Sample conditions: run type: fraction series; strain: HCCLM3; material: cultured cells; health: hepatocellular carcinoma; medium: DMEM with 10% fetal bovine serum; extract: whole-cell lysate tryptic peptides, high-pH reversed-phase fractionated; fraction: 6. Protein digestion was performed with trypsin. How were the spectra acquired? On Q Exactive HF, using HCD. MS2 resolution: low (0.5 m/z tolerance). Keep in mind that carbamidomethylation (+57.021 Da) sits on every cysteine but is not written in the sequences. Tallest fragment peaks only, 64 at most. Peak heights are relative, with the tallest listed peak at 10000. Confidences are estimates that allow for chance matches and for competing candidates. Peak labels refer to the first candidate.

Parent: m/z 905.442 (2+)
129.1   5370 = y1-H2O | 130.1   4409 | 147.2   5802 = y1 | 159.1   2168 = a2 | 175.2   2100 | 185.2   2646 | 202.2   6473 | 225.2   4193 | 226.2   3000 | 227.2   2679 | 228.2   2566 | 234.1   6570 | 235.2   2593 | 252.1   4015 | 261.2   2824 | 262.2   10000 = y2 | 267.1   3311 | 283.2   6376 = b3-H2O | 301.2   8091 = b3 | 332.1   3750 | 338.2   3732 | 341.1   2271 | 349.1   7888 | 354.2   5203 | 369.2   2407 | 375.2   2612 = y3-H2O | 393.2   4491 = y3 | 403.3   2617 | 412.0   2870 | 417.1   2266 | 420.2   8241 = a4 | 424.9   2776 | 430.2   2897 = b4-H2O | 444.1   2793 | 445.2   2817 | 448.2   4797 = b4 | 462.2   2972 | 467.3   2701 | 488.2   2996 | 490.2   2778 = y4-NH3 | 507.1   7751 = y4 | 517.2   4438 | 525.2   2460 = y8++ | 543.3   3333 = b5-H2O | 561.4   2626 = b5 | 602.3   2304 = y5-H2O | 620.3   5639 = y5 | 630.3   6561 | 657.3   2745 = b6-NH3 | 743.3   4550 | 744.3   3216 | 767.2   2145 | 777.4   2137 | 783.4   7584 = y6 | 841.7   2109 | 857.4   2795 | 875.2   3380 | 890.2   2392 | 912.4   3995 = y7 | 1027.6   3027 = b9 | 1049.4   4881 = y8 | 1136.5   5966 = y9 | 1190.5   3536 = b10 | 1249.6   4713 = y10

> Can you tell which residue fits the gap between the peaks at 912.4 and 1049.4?
Peak-to-peak difference 137.0; matches histidine (H), residue mass 137.1.

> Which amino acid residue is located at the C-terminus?
Lysine, K.

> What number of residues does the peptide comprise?
It has 15 residues.

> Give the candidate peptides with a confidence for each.
1) VSNFLLSHEYLNMDK (confidence 99%)

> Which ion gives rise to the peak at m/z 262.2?
m/z 262.2 is labelled y2, which refers to the last 2 residues (DK), charge 1+.

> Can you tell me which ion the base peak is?
The ion at m/z 262.2 is y2, corresponding to the last 2 residues (DK), charge 1+.

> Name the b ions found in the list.
b3, b4, b5, b9 and b10.